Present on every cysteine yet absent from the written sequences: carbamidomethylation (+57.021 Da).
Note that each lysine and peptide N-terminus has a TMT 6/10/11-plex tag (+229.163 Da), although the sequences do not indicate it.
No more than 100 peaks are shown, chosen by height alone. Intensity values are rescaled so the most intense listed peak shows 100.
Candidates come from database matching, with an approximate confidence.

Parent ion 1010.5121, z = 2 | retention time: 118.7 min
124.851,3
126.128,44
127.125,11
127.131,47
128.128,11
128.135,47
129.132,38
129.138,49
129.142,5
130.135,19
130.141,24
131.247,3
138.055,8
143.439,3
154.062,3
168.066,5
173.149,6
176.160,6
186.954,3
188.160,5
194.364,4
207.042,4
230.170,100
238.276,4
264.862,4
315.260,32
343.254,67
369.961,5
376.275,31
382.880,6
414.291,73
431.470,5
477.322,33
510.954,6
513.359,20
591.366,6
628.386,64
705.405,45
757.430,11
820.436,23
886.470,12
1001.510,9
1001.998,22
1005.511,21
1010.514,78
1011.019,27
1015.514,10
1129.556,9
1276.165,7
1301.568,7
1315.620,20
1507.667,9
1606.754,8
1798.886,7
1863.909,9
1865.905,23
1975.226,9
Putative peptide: LAVDEEENADNNTK
Assignment confidence: 0.99
Elemental formula: C78[13C]8H140N20[15N]2O33 | Calculated monoisotopic mass: 2019.0162 Da | Share of listed intensity explained: 87% | Bond coverage: 13 of 13 | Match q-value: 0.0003 | Source protein: Transferrin receptor protein 1 (TFRC, P02786) | Protein positions: 40-53 | Taxon: Homo sapiens | Order taken from the database: none
Ion assignments: y1 (376.275) | y2 (477.322) | y3 (591.366) | y4 (705.405) | y5 (820.436) | y7 (1005.511) | y11 (1507.667) | b1 (343.254) | b2 (414.291) | b3 (513.359) | b4 (628.386) | b5 (757.430) | b6 (886.470) | b7 (1015.514) | b8 (1129.556) | b10 (1315.620) | a1 (315.260) | precursor-H2O²⁺ (1001.510) | precursor-NH3²⁺ (1001.998) | precursor²⁺ (1010.514) | intact tag (230.170) | reporter ion (126.128) | reporter ion (127.125) | reporter ion (127.131) | reporter ion (128.128) | reporter ion (128.135) | reporter ion (129.132) | reporter ion (129.138) | reporter ion (129.142) | reporter ion (130.135) | reporter ion (130.141) | precursor²⁺+i (1011.019)

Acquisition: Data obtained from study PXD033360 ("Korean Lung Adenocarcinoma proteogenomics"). Material from Homo sapiens was analysed. Sample details: material: lung tissue; clinical group: never-smoker lung adenocarcinoma without EGFR or ALK alteration; extract: tryptic peptides, high-pH reversed-phase fraction, global proteome; fraction: 14. Proteins were proteolysed with trypsin. Data were collected with HCD fragmentation on Q Exactive.